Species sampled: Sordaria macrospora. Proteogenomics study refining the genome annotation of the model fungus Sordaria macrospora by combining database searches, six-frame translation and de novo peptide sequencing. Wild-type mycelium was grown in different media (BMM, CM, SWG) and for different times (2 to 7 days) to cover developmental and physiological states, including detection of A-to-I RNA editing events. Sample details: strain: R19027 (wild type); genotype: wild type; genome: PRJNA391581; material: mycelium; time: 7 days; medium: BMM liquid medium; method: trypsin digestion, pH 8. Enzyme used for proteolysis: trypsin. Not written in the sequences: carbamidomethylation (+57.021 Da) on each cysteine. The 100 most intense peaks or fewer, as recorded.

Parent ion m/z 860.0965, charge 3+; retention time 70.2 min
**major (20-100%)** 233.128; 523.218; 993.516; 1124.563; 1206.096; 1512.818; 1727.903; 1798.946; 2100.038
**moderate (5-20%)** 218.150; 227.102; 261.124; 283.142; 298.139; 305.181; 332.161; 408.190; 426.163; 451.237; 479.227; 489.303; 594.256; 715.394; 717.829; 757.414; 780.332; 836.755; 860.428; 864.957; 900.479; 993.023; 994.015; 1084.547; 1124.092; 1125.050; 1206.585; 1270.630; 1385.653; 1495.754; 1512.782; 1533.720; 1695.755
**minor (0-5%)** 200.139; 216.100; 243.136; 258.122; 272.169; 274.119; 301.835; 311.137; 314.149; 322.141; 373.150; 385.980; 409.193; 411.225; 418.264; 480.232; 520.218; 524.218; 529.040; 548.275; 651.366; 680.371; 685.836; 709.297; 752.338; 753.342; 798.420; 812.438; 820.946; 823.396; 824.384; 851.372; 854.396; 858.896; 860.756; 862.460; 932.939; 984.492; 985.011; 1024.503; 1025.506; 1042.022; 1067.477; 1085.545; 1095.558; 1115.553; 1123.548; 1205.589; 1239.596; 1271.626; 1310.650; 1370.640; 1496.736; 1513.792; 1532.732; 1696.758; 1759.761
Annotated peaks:
y2: 218.15
y3: 305.18
y4: 418.26
y5: 489.30
y7: 715.39
y8: 862.46
y15: 1512.82
y16++: 820.95
y17: 1727.90
y18: 1798.95
y19++: 993.02
y20: 2100.04
y22++: 1205.59
b3: 332.16
b4: 479.23
b5: 594.26
b6: 780.33
b7: 851.37
b15++: 823.40
y2-H2O: 200.14
y16-NH3++: 812.44
y19-NH3++: 984.49
y20-NH3++: 1042.02
y21-NH3++: 1115.55
b3-H2O: 314.15
a4: 451.24
a6: 752.34
int SQ: 216.10
int PE: 227.10
int PY-CO: 233.13
int WA: 258.12
int PY: 261.12
int YF-CO: 283.14
int PEA: 298.14
int YF: 311.14
int DWA: 373.15
int PYF: 408.19
int PEAL: 411.23
int YFD: 426.16
int FDWA: 520.22
int PYFD: 523.22
int PYFDW: 709.30
int PYF M+1: 409.19
b4 M+1: 480.23
int PYFD M+1: 524.22
a6 M+1: 753.34
Leading candidate: APYFDWASQPPRGTAAFPEALSAK
ID confidence: high
Chemical formula: C120H172N30O34
Monoisotopic mass: 2577.2652 Da
Error: +0.9 ppm
Explained intensity: 58%
Backbone bonds with an ion: 15 of 23
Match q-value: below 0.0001
From protein: tyrosinase (SMACR_01459, A0A8S8ZTB1)
Species: Sordaria macrospora